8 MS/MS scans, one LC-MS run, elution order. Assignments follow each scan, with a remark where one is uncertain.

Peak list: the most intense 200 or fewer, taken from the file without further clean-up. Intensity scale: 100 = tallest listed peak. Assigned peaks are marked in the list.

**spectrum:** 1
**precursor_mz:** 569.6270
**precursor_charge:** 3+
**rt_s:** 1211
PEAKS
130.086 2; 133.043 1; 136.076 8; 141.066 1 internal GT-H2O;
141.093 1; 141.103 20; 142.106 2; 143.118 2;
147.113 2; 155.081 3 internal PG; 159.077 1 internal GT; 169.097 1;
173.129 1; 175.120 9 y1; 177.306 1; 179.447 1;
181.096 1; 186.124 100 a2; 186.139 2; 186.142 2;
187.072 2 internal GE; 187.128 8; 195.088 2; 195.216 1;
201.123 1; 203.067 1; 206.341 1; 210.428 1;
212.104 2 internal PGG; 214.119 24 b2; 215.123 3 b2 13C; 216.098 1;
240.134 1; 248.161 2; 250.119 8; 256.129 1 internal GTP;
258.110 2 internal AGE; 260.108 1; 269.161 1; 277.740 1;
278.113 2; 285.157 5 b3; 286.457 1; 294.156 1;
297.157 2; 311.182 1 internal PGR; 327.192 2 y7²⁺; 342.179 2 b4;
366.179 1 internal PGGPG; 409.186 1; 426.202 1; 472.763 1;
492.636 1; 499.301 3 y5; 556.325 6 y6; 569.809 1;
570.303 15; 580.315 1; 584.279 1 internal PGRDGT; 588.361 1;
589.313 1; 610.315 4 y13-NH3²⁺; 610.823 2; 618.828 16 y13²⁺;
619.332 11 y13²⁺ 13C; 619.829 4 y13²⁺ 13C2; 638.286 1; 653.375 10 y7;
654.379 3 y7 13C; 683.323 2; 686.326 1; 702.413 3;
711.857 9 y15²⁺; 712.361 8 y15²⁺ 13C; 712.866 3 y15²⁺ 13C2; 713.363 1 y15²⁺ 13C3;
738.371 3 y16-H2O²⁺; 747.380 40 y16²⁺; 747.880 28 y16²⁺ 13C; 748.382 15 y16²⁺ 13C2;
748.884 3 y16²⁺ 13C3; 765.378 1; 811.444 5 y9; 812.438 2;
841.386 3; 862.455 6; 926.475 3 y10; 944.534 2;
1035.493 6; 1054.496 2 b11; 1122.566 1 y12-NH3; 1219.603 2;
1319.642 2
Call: (+57.02)-GVAGEPGRDGTPGGPGIR
Probability: 70%
Measured neutral mass: 1705.859 Da

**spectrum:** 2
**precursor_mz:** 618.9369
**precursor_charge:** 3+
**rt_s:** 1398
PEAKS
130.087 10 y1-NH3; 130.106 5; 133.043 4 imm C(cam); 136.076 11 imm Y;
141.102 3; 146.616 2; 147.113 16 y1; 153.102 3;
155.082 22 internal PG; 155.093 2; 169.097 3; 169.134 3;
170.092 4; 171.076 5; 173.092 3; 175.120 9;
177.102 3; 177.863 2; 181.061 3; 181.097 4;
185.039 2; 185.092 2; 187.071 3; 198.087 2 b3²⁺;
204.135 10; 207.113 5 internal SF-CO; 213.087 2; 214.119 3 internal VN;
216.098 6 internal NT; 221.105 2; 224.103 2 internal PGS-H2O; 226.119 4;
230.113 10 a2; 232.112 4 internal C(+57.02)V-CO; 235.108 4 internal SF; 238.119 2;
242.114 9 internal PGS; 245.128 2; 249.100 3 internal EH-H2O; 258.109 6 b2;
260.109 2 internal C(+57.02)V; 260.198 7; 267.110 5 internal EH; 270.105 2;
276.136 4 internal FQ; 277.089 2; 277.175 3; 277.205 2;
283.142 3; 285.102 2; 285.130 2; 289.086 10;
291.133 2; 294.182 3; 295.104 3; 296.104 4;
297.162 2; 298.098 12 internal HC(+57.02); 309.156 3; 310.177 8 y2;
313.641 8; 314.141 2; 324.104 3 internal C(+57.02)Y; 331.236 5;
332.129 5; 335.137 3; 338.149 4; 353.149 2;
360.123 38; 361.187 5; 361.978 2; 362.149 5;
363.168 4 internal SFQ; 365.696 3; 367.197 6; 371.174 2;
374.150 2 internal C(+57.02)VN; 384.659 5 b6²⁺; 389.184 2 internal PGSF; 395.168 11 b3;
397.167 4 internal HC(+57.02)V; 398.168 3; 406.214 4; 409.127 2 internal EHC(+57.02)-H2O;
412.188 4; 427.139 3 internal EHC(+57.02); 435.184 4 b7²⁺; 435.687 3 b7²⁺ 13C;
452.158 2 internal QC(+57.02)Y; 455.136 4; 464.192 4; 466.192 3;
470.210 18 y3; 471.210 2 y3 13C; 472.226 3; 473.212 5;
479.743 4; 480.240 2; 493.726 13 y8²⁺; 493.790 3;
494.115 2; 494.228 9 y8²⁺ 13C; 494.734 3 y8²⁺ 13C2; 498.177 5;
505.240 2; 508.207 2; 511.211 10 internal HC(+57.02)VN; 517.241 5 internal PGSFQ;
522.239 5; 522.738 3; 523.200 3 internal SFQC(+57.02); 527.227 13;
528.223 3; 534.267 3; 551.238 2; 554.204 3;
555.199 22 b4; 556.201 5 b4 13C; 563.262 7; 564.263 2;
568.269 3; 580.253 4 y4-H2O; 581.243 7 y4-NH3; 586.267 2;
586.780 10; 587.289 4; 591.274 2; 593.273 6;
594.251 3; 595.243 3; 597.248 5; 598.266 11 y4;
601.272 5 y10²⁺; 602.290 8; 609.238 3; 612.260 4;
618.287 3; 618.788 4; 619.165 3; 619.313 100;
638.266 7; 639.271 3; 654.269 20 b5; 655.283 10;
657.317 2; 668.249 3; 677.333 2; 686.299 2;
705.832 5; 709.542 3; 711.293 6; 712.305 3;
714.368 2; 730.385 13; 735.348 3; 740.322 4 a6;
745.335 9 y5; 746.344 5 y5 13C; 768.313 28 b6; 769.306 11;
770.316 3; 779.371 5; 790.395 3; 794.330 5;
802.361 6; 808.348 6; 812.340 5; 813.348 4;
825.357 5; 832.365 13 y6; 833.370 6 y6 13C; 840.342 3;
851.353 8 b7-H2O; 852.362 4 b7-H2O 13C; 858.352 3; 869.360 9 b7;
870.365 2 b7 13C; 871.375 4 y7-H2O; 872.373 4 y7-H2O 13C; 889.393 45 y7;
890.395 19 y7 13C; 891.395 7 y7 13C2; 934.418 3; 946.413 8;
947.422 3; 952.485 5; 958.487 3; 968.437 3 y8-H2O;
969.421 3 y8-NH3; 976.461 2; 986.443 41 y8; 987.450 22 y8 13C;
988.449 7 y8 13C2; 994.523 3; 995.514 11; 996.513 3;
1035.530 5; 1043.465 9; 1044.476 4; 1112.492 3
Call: (+57.02)-AEHC(+57.02)VNTPGSFQC(+57.02)YK
Probability: 70%
Measured neutral mass: 1853.789 Da

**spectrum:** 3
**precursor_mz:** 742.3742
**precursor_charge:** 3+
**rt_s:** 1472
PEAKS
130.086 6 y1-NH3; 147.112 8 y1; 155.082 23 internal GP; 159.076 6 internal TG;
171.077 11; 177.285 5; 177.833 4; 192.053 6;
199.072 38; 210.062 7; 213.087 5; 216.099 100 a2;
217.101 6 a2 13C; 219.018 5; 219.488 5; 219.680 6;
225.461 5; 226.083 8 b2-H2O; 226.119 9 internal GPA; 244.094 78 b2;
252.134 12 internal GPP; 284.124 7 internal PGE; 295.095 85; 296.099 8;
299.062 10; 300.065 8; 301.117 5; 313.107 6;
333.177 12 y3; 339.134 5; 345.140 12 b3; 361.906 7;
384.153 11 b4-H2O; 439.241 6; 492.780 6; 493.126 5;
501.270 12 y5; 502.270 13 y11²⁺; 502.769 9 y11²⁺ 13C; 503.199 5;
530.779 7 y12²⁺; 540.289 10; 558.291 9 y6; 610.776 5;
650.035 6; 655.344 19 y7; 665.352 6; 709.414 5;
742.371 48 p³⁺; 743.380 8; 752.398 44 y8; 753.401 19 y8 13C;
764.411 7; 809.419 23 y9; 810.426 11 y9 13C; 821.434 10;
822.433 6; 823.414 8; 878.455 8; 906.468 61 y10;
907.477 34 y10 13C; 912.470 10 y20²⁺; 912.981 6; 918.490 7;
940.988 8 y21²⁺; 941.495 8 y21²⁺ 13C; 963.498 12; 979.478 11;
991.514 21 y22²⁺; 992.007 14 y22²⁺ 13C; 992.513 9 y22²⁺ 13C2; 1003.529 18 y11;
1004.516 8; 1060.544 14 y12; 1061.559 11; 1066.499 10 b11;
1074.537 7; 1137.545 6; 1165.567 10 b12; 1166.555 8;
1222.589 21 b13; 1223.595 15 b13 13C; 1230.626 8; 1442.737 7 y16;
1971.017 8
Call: (+57.02)-GETGPAGRPGEVGPPGPPGPAGEK
Probability: 55%
Other candidates: GE(+57.02)TGPAGRPGEVGPPGPPGPAGEK (prob. 15%)
Localization is not certain.
Measured neutral mass: 2224.101 Da

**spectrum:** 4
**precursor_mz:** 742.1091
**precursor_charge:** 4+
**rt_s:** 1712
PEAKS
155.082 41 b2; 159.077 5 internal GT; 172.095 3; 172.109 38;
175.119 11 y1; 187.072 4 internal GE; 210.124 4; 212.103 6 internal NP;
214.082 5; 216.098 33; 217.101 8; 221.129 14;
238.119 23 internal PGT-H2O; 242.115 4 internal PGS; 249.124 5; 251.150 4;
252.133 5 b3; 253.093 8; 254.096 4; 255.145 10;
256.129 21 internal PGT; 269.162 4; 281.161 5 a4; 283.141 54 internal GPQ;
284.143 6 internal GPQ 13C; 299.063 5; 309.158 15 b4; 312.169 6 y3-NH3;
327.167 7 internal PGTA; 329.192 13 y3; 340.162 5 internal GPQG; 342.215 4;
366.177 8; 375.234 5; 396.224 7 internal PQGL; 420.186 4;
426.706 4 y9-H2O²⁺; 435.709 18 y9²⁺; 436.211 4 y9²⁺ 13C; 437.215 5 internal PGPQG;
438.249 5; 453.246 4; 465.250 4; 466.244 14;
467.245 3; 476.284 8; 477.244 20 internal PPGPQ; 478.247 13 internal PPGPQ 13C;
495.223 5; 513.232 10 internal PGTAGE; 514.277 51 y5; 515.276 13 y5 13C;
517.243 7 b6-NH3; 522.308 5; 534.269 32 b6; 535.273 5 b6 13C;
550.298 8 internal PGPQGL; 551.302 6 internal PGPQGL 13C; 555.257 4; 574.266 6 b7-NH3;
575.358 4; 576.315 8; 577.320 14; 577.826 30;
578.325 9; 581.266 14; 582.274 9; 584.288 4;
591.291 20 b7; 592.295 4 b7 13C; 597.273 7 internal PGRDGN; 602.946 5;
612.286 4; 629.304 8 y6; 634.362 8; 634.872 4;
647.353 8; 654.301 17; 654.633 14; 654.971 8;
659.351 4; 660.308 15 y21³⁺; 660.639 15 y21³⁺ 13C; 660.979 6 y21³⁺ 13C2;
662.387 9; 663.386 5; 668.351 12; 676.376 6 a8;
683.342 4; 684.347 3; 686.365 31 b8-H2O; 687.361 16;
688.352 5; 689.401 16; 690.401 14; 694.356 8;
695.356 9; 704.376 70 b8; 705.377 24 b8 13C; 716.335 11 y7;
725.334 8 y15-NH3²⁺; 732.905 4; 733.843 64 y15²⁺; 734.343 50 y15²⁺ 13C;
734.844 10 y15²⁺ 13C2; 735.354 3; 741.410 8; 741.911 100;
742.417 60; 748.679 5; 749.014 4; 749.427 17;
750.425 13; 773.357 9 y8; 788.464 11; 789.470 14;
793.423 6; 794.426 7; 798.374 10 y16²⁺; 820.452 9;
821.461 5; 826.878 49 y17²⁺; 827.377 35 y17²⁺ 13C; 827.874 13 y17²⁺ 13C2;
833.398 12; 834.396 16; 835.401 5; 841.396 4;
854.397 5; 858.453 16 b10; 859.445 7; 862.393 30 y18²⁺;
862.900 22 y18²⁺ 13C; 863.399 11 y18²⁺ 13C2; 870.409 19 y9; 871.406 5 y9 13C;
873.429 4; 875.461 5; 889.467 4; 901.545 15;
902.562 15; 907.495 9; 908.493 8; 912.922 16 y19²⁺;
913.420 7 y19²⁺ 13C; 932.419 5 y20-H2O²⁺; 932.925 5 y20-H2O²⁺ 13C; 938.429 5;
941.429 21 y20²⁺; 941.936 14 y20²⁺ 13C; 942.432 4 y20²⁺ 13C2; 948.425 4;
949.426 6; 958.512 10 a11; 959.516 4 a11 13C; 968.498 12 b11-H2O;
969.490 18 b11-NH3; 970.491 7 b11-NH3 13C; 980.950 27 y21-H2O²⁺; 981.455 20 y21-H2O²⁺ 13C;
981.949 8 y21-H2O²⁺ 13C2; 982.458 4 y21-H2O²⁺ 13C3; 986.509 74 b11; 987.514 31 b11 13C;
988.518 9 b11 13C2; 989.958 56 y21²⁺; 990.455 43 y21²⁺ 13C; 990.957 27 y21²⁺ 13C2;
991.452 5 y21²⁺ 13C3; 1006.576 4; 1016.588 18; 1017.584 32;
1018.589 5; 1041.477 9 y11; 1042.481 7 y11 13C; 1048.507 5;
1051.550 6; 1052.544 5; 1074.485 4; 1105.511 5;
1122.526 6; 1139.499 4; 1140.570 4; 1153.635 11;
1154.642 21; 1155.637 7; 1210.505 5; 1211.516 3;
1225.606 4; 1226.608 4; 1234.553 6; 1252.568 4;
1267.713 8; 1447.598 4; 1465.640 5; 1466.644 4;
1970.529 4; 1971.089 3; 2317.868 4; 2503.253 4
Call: GPPGPQGLPGQPGTAGEPGRDGNPGSDGQPGR with an M+1 precursor
Probability: 98%
Theoretical neutral mass: 2963.3870 Da; Species: Mus musculus; Measured neutral mass: 2964.407 Da (M+1 peak); Order not shown by the fragments: G1-P2, P5-Q6, P9-G10, P18-D21, G22-N23, G28-Q29, P30-G31

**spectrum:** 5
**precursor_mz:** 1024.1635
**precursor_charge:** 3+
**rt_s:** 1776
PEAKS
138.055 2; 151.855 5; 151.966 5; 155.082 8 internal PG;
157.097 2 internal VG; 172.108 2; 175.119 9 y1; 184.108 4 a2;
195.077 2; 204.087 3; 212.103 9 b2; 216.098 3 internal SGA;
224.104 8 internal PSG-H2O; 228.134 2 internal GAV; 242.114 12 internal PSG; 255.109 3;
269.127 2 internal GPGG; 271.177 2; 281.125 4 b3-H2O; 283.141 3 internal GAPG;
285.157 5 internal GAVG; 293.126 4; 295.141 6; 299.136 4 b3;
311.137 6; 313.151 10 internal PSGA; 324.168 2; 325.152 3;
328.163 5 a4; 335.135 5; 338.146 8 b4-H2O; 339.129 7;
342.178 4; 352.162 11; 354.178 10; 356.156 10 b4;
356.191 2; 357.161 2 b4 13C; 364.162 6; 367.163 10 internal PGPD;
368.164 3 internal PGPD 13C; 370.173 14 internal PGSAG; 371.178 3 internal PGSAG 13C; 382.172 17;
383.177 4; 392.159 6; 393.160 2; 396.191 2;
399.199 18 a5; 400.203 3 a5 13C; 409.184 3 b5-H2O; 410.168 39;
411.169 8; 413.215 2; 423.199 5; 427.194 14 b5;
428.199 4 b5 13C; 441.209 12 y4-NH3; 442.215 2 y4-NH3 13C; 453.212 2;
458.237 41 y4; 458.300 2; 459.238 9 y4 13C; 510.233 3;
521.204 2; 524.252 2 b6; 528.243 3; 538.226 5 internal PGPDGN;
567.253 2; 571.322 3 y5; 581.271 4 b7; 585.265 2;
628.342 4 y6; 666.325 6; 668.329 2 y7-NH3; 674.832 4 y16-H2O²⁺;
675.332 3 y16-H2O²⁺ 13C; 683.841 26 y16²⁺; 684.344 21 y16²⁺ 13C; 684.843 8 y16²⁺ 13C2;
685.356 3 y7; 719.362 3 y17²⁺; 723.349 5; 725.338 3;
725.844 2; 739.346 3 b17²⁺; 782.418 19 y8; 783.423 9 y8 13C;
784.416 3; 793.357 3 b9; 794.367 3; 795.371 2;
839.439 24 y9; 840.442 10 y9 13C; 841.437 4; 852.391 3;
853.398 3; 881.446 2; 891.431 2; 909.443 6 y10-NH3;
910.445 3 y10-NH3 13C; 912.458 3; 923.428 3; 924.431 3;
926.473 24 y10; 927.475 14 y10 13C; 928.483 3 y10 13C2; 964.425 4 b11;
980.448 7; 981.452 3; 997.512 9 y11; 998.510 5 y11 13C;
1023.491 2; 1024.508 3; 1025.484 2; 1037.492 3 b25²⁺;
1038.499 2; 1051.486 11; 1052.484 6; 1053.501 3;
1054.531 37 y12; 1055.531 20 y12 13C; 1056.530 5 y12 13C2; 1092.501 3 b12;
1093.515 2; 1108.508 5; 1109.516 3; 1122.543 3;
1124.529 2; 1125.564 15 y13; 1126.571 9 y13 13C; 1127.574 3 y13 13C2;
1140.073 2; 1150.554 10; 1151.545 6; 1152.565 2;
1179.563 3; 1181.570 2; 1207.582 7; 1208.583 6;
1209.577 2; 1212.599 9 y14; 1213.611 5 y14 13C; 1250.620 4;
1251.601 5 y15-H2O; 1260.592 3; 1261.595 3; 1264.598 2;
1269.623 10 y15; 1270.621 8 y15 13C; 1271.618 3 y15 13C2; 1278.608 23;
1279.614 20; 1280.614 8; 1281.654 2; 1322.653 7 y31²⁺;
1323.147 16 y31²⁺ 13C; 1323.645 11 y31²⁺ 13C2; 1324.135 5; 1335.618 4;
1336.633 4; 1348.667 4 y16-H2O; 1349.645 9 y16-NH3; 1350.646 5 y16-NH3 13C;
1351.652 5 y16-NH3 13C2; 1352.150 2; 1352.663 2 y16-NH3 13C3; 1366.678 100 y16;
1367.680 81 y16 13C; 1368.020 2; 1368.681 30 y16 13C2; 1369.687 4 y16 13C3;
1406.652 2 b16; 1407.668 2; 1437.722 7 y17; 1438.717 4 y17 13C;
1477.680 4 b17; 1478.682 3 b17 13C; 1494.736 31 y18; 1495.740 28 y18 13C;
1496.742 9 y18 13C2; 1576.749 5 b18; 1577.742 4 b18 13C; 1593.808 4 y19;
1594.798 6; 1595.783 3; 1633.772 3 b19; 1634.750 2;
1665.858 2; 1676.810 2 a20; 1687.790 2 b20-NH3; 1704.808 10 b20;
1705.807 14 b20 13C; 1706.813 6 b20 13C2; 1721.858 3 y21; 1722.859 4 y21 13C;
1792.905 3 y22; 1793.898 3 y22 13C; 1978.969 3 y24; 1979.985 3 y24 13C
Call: (+57.02)-GPSGAPGPDGNKGEAGAVGAPGSAGASGPGGLPGER
Probability: 70%
Measured neutral mass: 3069.469 Da

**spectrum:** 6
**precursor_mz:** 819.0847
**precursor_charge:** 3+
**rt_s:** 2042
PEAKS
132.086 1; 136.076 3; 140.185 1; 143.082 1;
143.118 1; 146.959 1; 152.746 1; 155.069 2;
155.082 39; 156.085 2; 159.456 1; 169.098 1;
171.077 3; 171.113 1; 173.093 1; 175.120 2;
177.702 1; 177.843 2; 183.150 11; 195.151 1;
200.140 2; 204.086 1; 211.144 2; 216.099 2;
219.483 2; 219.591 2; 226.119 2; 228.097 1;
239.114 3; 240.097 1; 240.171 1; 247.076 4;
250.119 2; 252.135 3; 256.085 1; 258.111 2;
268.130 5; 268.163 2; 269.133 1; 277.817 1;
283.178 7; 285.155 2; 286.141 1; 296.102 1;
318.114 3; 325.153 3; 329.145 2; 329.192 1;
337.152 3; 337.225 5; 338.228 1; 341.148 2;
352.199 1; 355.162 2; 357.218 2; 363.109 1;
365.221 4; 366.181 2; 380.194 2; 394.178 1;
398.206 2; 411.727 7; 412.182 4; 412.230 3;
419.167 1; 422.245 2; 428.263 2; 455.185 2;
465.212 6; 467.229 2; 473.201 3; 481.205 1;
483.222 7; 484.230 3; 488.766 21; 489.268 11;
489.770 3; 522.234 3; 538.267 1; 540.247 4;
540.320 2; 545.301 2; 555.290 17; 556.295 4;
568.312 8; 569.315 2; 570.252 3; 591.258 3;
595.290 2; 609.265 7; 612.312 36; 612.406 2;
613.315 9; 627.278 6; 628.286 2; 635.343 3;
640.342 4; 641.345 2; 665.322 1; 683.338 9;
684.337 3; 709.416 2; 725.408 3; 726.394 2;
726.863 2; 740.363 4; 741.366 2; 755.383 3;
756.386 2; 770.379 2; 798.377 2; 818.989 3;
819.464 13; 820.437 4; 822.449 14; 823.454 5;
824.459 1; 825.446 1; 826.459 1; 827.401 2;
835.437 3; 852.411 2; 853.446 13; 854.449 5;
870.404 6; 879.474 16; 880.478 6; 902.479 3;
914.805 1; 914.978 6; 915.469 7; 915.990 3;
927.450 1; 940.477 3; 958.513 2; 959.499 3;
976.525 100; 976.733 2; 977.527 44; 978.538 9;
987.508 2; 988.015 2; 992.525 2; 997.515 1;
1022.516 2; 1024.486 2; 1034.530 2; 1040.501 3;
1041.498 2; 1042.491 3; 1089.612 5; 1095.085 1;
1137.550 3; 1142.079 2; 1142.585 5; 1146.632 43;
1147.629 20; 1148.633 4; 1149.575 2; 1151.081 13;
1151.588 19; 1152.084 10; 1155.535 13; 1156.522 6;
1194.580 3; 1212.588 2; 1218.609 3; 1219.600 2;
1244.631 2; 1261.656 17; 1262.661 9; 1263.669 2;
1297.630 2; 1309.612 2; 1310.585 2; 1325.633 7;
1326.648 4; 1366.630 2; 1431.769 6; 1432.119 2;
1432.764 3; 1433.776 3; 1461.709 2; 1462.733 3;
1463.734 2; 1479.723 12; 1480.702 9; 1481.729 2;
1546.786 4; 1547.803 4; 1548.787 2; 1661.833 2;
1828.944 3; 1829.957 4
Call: not identified
Measured neutral mass: 2454.232 Da

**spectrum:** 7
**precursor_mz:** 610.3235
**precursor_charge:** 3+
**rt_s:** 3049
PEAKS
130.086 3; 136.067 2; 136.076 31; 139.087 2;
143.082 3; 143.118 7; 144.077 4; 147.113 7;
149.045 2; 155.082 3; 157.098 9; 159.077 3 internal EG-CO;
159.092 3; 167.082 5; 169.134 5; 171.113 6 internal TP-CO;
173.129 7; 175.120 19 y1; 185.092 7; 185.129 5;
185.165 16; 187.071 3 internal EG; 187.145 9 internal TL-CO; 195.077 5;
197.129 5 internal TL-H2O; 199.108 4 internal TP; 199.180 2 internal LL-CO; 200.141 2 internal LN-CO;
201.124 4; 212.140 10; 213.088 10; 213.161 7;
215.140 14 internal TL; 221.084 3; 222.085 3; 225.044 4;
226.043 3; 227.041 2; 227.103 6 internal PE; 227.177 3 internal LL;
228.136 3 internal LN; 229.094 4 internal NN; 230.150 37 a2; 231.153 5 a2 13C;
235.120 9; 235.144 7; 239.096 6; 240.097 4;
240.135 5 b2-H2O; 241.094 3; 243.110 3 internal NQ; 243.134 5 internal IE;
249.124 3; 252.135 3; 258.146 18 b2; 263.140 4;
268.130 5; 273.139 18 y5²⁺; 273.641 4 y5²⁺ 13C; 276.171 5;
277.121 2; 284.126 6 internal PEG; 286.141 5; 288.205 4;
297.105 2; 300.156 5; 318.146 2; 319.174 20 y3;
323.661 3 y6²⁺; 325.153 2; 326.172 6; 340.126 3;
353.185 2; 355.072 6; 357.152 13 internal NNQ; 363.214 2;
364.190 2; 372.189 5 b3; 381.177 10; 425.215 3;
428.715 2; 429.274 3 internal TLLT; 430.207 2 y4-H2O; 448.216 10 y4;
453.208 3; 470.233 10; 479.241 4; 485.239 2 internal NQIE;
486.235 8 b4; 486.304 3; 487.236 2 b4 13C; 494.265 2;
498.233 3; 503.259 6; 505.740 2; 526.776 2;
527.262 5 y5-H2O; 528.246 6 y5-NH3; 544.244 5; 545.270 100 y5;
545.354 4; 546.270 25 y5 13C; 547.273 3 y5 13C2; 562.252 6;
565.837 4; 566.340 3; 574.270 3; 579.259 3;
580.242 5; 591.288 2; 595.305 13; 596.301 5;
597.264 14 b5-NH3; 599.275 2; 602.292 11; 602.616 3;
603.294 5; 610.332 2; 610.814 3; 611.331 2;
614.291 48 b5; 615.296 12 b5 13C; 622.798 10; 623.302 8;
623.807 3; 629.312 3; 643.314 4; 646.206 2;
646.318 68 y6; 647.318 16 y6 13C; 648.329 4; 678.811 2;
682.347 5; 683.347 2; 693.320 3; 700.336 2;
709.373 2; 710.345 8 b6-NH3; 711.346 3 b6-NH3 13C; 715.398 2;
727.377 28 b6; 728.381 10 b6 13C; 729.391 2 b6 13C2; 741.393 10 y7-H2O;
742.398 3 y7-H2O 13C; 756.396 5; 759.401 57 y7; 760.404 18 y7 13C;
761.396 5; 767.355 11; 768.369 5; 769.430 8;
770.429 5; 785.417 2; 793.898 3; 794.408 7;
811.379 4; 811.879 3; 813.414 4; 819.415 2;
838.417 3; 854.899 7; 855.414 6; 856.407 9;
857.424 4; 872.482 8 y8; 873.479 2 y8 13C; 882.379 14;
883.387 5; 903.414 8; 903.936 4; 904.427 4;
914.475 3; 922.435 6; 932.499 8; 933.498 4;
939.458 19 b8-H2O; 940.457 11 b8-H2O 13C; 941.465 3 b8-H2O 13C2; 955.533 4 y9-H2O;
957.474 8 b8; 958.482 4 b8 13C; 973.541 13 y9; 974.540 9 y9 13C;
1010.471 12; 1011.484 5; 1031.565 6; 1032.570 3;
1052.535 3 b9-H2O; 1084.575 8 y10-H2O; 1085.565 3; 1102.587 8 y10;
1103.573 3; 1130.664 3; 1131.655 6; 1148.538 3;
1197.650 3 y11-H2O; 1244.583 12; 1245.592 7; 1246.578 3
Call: (+57.02)-SLNNQIETLLTPEGSR
Probability: 70%
Measured neutral mass: 1827.949 Da

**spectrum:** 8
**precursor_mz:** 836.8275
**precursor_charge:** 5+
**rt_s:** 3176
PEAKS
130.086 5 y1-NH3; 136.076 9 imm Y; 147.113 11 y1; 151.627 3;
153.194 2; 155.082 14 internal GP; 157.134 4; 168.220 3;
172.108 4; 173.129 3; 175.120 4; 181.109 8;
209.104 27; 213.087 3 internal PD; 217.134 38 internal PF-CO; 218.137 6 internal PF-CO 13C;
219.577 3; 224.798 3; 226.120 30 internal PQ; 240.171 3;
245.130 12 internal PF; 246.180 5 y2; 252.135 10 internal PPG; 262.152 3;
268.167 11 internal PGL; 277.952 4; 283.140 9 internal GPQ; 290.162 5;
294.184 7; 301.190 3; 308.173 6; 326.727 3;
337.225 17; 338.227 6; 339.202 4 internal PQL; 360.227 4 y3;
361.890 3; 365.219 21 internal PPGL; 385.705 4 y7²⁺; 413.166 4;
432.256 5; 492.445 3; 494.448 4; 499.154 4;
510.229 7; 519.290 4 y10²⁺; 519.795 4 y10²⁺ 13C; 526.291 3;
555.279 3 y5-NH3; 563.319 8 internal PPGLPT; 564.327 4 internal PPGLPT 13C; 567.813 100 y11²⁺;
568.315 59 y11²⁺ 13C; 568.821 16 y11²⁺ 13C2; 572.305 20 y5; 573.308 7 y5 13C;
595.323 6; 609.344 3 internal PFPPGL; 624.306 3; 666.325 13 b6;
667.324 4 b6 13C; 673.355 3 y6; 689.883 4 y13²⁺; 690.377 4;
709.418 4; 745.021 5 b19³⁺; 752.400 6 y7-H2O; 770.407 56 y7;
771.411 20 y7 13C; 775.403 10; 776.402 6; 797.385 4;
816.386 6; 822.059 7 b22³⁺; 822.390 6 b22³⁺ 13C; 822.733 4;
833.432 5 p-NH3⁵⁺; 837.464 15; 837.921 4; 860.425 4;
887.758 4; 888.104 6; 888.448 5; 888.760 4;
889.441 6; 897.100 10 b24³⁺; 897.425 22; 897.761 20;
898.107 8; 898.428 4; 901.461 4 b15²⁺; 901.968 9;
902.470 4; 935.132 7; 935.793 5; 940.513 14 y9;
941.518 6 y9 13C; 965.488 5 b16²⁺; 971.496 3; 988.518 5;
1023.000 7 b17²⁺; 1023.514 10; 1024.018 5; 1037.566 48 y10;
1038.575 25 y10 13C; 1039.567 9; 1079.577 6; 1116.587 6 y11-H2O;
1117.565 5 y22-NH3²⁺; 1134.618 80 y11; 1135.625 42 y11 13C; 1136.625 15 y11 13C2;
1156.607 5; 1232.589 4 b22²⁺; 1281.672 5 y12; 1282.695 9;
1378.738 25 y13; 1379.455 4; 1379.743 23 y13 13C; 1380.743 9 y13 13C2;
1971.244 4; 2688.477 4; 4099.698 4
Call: EAPRPDYLLRPC(+57.02)PVHQN(+0.98)GMSSGPQLPFPPGLPTPDNVK
Probability: 40%
Measured neutral mass: 4179.101 Da

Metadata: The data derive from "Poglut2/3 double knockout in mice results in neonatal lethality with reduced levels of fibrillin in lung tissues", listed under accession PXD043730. Sampled organism(s): Mus musculus. Cleavage enzyme: trypsin. Acquisition: HCD on Q Exactive.